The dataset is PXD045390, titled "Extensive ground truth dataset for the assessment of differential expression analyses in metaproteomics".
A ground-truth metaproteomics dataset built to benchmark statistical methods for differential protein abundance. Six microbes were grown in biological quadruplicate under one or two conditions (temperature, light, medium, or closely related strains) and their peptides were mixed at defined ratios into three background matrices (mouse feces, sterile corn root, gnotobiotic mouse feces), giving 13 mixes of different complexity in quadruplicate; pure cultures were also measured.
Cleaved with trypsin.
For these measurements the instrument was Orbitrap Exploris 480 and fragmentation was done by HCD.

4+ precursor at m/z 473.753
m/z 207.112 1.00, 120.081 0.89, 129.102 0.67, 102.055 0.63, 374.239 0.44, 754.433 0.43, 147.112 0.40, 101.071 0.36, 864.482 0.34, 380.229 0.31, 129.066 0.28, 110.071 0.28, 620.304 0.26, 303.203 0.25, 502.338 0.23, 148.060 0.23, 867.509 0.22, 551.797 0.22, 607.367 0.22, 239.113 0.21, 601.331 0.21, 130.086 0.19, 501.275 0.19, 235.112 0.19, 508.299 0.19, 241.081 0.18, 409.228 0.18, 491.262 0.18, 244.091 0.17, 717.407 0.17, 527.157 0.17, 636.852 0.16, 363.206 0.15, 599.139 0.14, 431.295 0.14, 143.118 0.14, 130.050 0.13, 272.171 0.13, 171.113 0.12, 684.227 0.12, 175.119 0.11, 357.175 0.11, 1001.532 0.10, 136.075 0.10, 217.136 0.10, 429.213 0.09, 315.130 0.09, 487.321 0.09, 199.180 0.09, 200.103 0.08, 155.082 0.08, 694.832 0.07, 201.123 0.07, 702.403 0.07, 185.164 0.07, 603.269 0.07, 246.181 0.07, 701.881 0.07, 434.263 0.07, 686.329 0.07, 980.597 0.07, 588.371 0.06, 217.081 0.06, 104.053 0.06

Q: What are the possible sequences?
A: KSFQEAVTHFETLAGVK - almost certain

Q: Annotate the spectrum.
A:
- 101.071: Q immonium
- 102.055: E immonium
- 110.071: H immonium
- 120.081: F immonium
- 129.102: y1-H2O+
- 130.086: y1-NH3+
- 147.112: y1+
- 246.181: y2+
- 303.203: y3+
- 363.206: b3+
- 374.239: y4+
- 487.321: y5+
- 491.262: b4+
- 501.275: y9++
- 551.797: y10++
- 588.371: y6+
- 601.331: y11++
- 603.269: b5-NH3+
- 620.304: b5+
- 636.852: y12++
- 694.832: b12-NH3++
- 717.407: y7+
- 864.482: y8+
- 1001.532: y9+

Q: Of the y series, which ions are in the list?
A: y1, y2, y3, y4, y5, y6, y7, y8, y9, y10, y11 and y12.

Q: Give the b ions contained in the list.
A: b3, b4 and b5.

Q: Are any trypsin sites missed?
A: Cleavage was missed after K1, for a total of 1.